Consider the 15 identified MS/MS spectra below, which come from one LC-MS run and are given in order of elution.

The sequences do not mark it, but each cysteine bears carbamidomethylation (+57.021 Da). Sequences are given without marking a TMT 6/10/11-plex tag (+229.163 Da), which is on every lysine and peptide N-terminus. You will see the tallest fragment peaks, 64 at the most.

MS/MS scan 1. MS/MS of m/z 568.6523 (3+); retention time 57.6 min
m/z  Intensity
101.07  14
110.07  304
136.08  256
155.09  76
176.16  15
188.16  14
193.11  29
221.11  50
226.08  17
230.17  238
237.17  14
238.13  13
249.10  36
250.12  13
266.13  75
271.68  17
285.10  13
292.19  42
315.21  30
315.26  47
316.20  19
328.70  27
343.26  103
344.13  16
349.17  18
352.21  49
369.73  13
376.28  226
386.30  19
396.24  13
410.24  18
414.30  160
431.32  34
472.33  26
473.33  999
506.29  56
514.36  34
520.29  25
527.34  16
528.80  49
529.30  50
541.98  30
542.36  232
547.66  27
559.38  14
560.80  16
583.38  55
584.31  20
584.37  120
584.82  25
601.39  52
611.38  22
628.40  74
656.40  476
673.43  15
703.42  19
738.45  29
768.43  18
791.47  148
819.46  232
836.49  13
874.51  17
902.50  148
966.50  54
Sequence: LAQNYM(ox)HQPK
Confidence: 0.99
Bonds covered: 9 of 9
Order taken from the database: none
Fragment matches: 376.28 = y1, 473.33 = y2, 237.17 = y2++, 601.39 = y3, 738.45 = y4, 369.73 = y4++, 343.26 = b1, 414.30 = b2, 542.36 = b3, 656.40 = b4, 819.46 = b5, 966.50 = b6, 583.38 = y3-H2O, 584.37 = y3-NH3, 902.50 = b6-CH4SO, 315.26 = a1, 386.30 = a2, 514.36 = a3, 628.40 = a4, 791.47 = a5, 238.13 = internal HQ-CO, 266.13 = internal HQ, 285.10 = internal M(ox)H, 101.07 = imm(Q), 110.07 = imm(H), 136.08 = imm(Y), 230.17 = tag ion

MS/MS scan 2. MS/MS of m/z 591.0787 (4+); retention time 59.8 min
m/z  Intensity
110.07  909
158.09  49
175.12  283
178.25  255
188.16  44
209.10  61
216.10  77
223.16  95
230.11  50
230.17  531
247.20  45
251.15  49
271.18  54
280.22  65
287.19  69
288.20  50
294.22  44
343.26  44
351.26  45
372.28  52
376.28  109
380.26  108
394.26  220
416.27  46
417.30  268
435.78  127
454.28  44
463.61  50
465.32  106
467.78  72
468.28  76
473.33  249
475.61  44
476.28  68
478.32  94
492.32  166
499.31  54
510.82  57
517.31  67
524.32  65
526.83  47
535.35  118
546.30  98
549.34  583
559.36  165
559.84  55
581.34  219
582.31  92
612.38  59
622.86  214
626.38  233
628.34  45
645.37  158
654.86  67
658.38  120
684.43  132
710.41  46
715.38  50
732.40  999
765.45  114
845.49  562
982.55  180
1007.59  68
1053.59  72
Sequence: KAEM(ox)INM(ox)AHISQTQIR
Confidence: 0.99
Bonds covered: 14 of 15
Order taken from the database: A2-E3
Fragment matches: 175.12 = y1, 288.20 = y2, 416.27 = y3, 517.31 = y4, 645.37 = y5, 732.40 = y6, 845.49 = y7, 982.55 = y8, 1053.59 = y9, 294.22 = b1++, 394.26 = b3++, 467.78 = b4++, 524.32 = b5++, 581.34 = b6++, 654.86 = b7++, 158.09 = y1-NH3, 271.18 = y2-NH3, 628.34 = y5-NH3, 715.38 = y6-NH3, 209.10 = internal AH, 216.10 = internal SQ, 223.16 = internal HI-CO, 230.11 = internal QT, 251.15 = internal HI, 110.07 = imm(H), 230.17 = tag ion, 468.28 = b4++ isotope

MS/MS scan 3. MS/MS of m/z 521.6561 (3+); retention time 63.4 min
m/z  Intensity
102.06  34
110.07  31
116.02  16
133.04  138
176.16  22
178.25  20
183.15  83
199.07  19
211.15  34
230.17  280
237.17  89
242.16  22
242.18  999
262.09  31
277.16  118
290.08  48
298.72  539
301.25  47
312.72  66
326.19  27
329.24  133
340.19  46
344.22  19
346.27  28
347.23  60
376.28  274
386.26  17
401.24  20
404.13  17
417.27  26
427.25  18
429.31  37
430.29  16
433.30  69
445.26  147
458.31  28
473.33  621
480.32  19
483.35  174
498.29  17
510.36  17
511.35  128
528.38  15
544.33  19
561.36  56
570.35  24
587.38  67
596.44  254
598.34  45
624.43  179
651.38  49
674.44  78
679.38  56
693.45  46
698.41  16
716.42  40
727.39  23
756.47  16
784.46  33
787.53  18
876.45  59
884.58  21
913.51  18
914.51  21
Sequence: GGTPHPILQGK
Confidence: 0.99
Bonds covered: 8 of 10
Order taken from the database: G1-G2, P4-H5
Fragment matches: 376.28 = y1, 433.30 = y2, 561.36 = y3, 674.44 = y4, 787.53 = y5, 884.58 = y6, 344.22 = b2, 445.26 = b3, 679.38 = b5, 340.19 = b5++, 544.33 = y3-NH3, 427.25 = b3-H2O, 417.27 = a3, 651.38 = a5, 110.07 = imm(H), 230.17 = tag ion

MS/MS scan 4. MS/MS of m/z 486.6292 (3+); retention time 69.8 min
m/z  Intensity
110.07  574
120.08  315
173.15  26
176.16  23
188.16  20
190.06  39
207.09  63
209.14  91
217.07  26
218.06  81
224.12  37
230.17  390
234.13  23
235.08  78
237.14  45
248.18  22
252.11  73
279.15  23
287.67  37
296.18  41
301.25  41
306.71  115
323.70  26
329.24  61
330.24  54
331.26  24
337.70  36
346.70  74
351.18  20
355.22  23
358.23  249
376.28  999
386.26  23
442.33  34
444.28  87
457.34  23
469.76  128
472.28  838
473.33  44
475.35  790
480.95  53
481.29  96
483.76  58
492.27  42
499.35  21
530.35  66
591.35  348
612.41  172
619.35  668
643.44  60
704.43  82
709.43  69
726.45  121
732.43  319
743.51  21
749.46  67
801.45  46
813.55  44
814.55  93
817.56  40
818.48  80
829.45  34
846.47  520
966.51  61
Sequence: QNFLNHVK
Confidence: 0.99
Bonds covered: 7 of 7
Order taken from the database: none
Fragment matches: 376.28 = y1, 475.35 = y2, 612.41 = y3, 306.71 = y3++, 726.45 = y4, 358.23 = b1, 472.28 = b2, 619.35 = b3, 732.43 = b4, 846.47 = b5, 492.27 = b6++, 457.34 = y2-H2O, 709.43 = y4-NH3, 355.22 = y4-NH3++, 829.45 = b5-NH3, 966.51 = b6-NH3, 483.76 = b6-NH3++, 330.24 = a1, 444.28 = a2, 591.35 = a3, 704.43 = a4, 818.48 = a5, 480.95 = p-NH3+++, 209.14 = internal HV-CO, 224.12 = internal NH-CO, 237.14 = internal HV, 252.11 = internal NH, 351.18 = internal NHV, 110.07 = imm(H), 120.08 = imm(F), 230.17 = tag ion

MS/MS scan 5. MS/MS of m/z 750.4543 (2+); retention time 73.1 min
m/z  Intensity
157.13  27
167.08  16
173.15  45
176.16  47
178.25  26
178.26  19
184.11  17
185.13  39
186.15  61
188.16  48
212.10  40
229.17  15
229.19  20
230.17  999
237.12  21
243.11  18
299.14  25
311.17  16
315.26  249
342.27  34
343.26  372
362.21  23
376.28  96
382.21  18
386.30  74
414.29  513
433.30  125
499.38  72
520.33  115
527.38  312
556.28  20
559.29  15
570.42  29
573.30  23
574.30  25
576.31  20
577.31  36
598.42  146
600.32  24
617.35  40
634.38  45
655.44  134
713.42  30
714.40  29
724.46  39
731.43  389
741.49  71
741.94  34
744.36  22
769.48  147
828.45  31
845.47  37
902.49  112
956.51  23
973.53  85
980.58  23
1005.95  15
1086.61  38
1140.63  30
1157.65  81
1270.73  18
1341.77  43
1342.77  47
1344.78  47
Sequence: IALAGNPNSGK
Confidence: 0.99
Bonds covered: 10 of 10
Order taken from the database: none
Fragment matches: 376.28 = y1, 433.30 = y2, 520.33 = y3, 634.38 = y4, 731.43 = y5, 845.47 = y6, 902.49 = y7, 973.53 = y8, 1086.61 = y9, 1157.65 = y10, 343.26 = b1, 414.29 = b2, 527.38 = b3, 598.42 = b4, 655.44 = b5, 769.48 = b6, 980.58 = b8, 617.35 = y4-NH3, 713.42 = y5-H2O, 714.40 = y5-NH3, 828.45 = y6-NH3, 956.51 = y8-NH3, 1140.63 = y10-NH3, 315.26 = a1, 386.30 = a2, 499.38 = a3, 570.42 = a4, 741.49 = a6, 741.94 = p-NH3++, 157.13 = internal AL-CO, 184.11 = internal NP-CO, 185.13 = internal AL, 212.10 = internal NP, 243.11 = internal AGN, 299.14 = internal PNS, 230.17 = tag ion

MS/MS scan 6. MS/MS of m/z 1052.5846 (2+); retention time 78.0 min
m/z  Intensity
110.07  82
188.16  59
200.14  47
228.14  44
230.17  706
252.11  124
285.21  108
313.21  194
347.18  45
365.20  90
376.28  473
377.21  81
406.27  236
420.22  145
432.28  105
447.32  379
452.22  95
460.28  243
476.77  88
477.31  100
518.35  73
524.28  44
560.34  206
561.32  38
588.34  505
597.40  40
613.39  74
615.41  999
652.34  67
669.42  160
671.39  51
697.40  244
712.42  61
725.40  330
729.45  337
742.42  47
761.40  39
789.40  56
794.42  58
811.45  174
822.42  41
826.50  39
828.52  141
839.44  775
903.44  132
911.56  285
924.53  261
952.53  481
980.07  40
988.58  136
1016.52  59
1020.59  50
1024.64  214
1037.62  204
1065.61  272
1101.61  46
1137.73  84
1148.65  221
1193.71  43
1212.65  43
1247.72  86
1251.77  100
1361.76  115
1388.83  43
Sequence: M(ox)FQHNIIM(ox)VNPAAK
Confidence: 0.99
Bonds covered: 12 of 13
Order taken from the database: I7-M8
Fragment matches: 376.28 = y1, 447.32 = y2, 518.35 = y3, 615.41 = y4, 729.45 = y5, 828.52 = y6, 377.21 = b1, 524.28 = b2, 652.34 = b3, 789.40 = b4, 903.44 = b5, 1016.52 = b6, 597.40 = y4-H2O, 712.42 = y5-NH3, 911.56 = y7-CH4SO, 1024.64 = y8-CH4SO, 1137.73 = y9-CH4SO, 1251.77 = y10-CH4SO, 1388.83 = y11-CH4SO, 460.28 = b2-CH4SO, 588.34 = b3-CH4SO, 725.40 = b4-CH4SO, 839.44 = b5-CH4SO, 952.53 = b6-CH4SO, 1065.61 = b7-CH4SO, 1212.65 = b8-CH4SO, 761.40 = a4, 1020.59 = p-CH4SO++, 365.20 = internal HNI, 110.07 = imm(H), 230.17 = tag ion

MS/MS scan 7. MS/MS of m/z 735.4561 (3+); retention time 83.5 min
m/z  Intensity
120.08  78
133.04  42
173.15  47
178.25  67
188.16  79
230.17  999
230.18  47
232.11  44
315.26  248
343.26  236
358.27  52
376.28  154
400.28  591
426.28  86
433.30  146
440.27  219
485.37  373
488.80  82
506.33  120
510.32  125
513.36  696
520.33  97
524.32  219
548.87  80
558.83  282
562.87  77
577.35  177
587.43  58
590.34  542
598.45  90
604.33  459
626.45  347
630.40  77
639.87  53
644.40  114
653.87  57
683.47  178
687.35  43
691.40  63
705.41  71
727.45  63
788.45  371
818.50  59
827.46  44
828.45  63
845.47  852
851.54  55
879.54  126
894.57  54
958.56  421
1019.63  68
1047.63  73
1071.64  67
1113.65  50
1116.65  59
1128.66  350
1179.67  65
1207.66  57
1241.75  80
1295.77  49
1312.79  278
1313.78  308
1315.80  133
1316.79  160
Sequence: GVKPGNLYVLNNTK
Confidence: 0.90
Bonds covered: 6 of 13
Order taken from the database: G1-N6, N11-T13
Fragment matches: 376.28 = y1, 705.41 = y4, 818.50 = y5, 506.33 = b6++, 562.87 = b7++, 644.40 = b8++, 358.27 = a2, 230.17 = tag ion
Looks chimeric with: IGIIGPNGSGK (2+), giving 400.28 = b2, 433.30 = y2, 513.36 = b3, 520.33 = y3, 577.35 = y4, 626.45 = b4, 683.47 = b5, 691.40 = y5, 788.45 = y6, 845.47 = y7, 894.57 = b7, 958.56 = y8, 1071.64 = y9, 1128.66 = y10

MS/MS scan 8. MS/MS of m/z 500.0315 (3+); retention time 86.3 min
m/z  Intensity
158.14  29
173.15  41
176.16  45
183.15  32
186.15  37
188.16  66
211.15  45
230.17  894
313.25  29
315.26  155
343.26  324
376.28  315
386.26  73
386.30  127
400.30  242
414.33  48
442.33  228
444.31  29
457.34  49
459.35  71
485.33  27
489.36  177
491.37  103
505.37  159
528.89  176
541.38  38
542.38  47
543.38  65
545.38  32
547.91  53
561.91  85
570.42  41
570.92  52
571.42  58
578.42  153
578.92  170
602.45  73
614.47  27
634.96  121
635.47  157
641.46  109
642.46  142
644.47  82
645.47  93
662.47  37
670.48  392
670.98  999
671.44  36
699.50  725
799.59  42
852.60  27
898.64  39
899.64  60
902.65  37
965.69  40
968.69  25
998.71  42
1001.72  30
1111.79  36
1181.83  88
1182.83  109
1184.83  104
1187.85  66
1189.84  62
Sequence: LVKPLIK
Confidence: 0.99
Bonds covered: 6 of 6
Order taken from the database: none
Fragment matches: 376.28 = y1, 489.36 = y2, 602.45 = y3, 699.50 = y4, 528.89 = y5++, 578.42 = y6++, 343.26 = b1, 442.33 = b2, 799.59 = b3, 400.30 = b3++, 505.37 = b5++, 561.91 = b6++, 315.26 = a1, 414.33 = a2, 230.17 = tag ion, 578.92 = y6++ isotope

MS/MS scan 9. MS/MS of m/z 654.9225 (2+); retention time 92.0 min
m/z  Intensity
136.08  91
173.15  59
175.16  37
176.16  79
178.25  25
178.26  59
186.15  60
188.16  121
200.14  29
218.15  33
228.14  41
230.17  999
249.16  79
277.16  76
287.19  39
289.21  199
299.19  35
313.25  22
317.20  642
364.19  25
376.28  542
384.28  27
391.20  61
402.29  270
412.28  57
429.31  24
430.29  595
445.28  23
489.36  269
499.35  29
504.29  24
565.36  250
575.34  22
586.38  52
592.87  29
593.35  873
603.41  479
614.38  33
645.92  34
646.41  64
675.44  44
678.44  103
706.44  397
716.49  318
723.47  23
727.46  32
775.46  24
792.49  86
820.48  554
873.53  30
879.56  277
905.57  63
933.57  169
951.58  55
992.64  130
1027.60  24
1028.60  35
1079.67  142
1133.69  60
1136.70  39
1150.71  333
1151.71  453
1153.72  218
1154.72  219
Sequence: SLYINIK
Confidence: 0.99
Bonds covered: 6 of 6
Order taken from the database: none
Fragment matches: 376.28 = y1, 489.36 = y2, 603.41 = y3, 716.49 = y4, 879.56 = y5, 992.64 = y6, 317.20 = b1, 430.29 = b2, 593.35 = b3, 706.44 = b4, 820.48 = b5, 933.57 = b6, 586.38 = y3-NH3, 412.28 = b2-H2O, 575.34 = b3-H2O, 289.21 = a1, 402.29 = a2, 565.36 = a3, 678.44 = a4, 792.49 = a5, 905.57 = a6, 645.92 = p-H2O++, 646.41 = p-NH3++, 200.14 = internal IN-CO, 228.14 = internal IN, 249.16 = internal LY-CO, 277.16 = internal LY, 391.20 = internal YIN, 504.29 = internal LYIN, 136.08 = imm(Y), 230.17 = tag ion

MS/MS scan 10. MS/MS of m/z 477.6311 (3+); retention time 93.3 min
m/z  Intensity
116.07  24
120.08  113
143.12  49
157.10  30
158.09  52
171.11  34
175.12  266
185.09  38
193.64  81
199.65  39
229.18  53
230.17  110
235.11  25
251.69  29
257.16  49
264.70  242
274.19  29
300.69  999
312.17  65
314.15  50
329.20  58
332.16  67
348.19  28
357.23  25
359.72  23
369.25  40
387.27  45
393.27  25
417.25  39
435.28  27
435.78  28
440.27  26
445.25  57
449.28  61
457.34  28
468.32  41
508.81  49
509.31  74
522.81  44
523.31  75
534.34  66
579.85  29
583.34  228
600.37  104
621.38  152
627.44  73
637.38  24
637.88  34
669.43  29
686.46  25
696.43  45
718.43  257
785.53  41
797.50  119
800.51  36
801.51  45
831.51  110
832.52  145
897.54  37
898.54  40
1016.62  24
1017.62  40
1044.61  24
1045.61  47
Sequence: RVDIPSFLVR
Confidence: 0.99
Bonds covered: 8 of 9
Order taken from the database: V2-D3
Fragment matches: 175.12 = y1, 274.19 = y2, 387.27 = y3, 534.34 = y4, 621.38 = y5, 718.43 = y6, 359.72 = y6++, 831.51 = y7, 1045.61 = y9, 523.31 = y9++, 193.64 = b1++, 600.37 = b3, 300.69 = b3++, 357.23 = b4++, 897.54 = b6, 449.28 = b6++, 1044.61 = b7, 522.81 = b7++, 158.09 = y1-NH3, 257.16 = y2-NH3, 468.32 = b2-NH3, 583.34 = b3-NH3, 696.43 = b4-NH3, 440.27 = b6-H2O++, 1016.62 = a7, 157.10 = internal PS-CO, 185.09 = internal PS, 235.11 = internal SF, 314.15 = internal PSF-H2O, 332.16 = internal PSF, 348.19 = internal SFL, 445.25 = internal IPSF, 120.08 = imm(F), 230.17 = tag ion, 898.54 = b6 isotope

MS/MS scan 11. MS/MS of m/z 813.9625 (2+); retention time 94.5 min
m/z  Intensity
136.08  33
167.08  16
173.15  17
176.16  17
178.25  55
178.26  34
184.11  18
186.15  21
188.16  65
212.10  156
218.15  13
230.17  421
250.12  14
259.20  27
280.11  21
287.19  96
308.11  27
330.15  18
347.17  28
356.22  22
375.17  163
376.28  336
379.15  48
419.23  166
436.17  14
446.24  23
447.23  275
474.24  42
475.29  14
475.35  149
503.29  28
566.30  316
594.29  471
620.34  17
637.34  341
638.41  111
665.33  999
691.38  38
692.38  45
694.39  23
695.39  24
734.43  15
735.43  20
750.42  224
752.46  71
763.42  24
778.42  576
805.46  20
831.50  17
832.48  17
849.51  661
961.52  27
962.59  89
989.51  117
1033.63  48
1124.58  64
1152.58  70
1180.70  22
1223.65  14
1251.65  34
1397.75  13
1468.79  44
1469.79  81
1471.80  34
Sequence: GCFALPNYVK
Confidence: 0.99
Bonds covered: 9 of 9
Order taken from the database: none
Fragment matches: 376.28 = y1, 475.35 = y2, 638.41 = y3, 752.46 = y4, 849.51 = y5, 962.59 = y6, 1033.63 = y7, 1180.70 = y8, 287.19 = b1, 447.23 = b2, 594.29 = b3, 665.33 = b4, 778.42 = b5, 989.51 = b7, 1152.58 = b8, 1251.65 = b9, 735.43 = y4-NH3, 832.48 = y5-NH3, 259.20 = a1, 419.23 = a2, 566.30 = a3, 637.34 = a4, 750.42 = a5, 961.52 = a7, 1124.58 = a8, 1223.65 = a9, 805.46 = p-NH3++, 184.11 = internal PN-CO, 212.10 = internal PN, 280.11 = internal CF-CO, 308.11 = internal CF, 375.17 = internal PNY, 379.15 = internal CFA, 474.24 = internal PNYV, 136.08 = imm(Y), 230.17 = tag ion

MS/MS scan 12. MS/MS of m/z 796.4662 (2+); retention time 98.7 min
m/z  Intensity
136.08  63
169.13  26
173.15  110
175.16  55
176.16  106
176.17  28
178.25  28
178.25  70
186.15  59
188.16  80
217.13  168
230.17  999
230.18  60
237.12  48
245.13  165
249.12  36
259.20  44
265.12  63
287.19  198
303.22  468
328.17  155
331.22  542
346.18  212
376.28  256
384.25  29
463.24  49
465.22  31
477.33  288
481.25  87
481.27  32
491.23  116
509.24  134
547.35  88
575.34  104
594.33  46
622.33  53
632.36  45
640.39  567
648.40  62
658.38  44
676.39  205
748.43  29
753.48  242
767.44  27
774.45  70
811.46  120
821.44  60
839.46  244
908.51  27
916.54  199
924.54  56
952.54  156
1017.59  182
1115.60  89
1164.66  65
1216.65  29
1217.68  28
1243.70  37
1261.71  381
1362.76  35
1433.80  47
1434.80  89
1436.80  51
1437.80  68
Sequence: TPFTYIYTK
Confidence: 0.99
Bonds covered: 8 of 8
Order taken from the database: none
Fragment matches: 376.28 = y1, 477.33 = y2, 640.39 = y3, 753.48 = y4, 916.54 = y5, 1017.59 = y6, 1164.66 = y7, 1261.71 = y8, 331.22 = b1, 575.34 = b3, 676.39 = b4, 839.46 = b5, 952.54 = b6, 1115.60 = b7, 1216.65 = b8, 1243.70 = y8-H2O, 658.38 = b4-H2O, 821.44 = b5-H2O, 303.22 = a1, 547.35 = a3, 648.40 = a4, 811.46 = a5, 924.54 = a6, 217.13 = internal PF-CO, 237.12 = internal TY-CO, 245.13 = internal PF, 249.12 = internal FT, 265.12 = internal TY, 328.17 = internal PFT-H2O, 346.18 = internal PFT, 509.24 = internal PFTY, 622.33 = internal PFTYI, 136.08 = imm(Y), 230.17 = tag ion

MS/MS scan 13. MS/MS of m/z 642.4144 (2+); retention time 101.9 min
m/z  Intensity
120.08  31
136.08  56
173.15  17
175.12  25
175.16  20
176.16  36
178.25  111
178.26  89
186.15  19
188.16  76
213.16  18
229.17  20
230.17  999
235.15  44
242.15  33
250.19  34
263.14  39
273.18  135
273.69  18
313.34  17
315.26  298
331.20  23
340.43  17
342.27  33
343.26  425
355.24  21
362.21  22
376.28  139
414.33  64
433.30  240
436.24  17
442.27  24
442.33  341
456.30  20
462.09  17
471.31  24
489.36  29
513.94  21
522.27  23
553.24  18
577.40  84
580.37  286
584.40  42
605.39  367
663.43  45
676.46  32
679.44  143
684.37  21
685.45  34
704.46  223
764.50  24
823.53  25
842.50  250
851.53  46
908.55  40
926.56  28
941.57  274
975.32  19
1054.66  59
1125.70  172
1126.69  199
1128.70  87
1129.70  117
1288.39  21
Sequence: IVYVFGK
Confidence: 0.99
Bonds covered: 6 of 6
Order taken from the database: none
Fragment matches: 376.28 = y1, 433.30 = y2, 580.37 = y3, 679.44 = y4, 842.50 = y5, 941.57 = y6, 343.26 = b1, 442.33 = b2, 605.39 = b3, 704.46 = b4, 851.53 = b5, 908.55 = b6, 315.26 = a1, 414.33 = a2, 577.40 = a3, 676.46 = a4, 823.53 = a5, 235.15 = internal VY-CO, 263.14 = internal VY, 362.21 = internal VYV, 120.08 = imm(F), 136.08 = imm(Y), 230.17 = tag ion
Looks chimeric with: IAGITNTM(ox)LVSSLK (3+), giving 471.31 = b3, 489.36 = y2, 584.40 = b4, 663.43 = y4, 685.45 = b5

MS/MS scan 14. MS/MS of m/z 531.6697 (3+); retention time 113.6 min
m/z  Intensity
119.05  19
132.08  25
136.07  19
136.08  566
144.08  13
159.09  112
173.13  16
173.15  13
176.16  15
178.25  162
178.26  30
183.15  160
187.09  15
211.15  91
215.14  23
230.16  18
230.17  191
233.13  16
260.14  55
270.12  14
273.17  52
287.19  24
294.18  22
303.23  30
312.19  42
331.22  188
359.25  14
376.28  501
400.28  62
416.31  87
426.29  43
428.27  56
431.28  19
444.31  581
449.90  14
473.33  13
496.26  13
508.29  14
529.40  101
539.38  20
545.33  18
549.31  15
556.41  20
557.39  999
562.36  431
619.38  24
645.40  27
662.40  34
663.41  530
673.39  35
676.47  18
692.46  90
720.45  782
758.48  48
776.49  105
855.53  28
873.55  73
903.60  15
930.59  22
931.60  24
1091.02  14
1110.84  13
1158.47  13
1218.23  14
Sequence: TLIYPLTWK
Confidence: 0.99
Bonds covered: 8 of 8
Order taken from the database: none
Fragment matches: 376.28 = y1, 562.36 = y2, 663.41 = y3, 776.49 = y4, 873.55 = y5, 331.22 = b1, 444.31 = b2, 557.39 = b3, 720.45 = b4, 930.59 = b6, 359.25 = y1-NH3, 545.33 = y2-NH3, 273.17 = y2-NH3++, 645.40 = y3-H2O, 758.48 = y4-H2O, 855.53 = y5-H2O, 428.27 = y5-H2O++, 426.29 = b2-H2O, 539.38 = b3-H2O, 303.23 = a1, 416.31 = a2, 529.40 = a3, 692.46 = a4, 183.15 = internal PL-CO, 211.15 = internal PL, 215.14 = internal LT, 294.18 = internal PLT-H2O, 312.19 = internal PLT, 136.08 = imm(Y), 159.09 = imm(W), 230.17 = tag ion, 931.60 = b6 isotope

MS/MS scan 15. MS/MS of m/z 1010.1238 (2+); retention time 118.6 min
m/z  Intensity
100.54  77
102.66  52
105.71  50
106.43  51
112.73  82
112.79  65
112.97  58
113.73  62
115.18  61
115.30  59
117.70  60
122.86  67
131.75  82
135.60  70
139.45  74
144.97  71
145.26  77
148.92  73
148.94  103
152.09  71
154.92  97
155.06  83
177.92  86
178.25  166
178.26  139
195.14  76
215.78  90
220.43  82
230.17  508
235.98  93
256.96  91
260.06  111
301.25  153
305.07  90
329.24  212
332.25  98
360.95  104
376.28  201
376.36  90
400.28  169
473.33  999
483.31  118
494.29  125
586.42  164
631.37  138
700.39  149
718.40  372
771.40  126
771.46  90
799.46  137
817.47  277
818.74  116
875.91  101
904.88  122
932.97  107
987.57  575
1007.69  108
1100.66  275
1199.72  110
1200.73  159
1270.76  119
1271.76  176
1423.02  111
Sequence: VASGSSVLGIVAYIPK
Confidence: 0.99
Bonds covered: 12 of 15
Order taken from the database: S3-S5, L8-G9
Fragment matches: 376.28 = y1, 473.33 = y2, 586.42 = y3, 329.24 = b1, 400.28 = b2, 631.37 = b5, 718.40 = b6, 817.47 = b7, 987.57 = b9, 1100.66 = b10, 1199.72 = b11, 1270.76 = b12, 700.39 = b6-H2O, 799.46 = b7-H2O, 301.25 = a1, 230.17 = tag ion, 1200.73 = b11 isotope, 1271.76 = b12 isotope

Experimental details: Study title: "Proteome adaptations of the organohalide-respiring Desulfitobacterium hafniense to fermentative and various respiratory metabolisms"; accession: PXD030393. The sample is from Desulfitobacterium hafniense DCB-2. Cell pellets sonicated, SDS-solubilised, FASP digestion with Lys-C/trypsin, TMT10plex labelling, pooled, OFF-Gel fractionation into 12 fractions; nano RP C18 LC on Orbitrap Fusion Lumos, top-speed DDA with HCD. Conditions of this sample: strain: DCB-2; material: cells; extract: OFF-Gel peptide fraction; fraction: 12. The protease used was trypsin. Acquisition details: instrument Orbitrap Fusion Lumos, fragmentation HCD.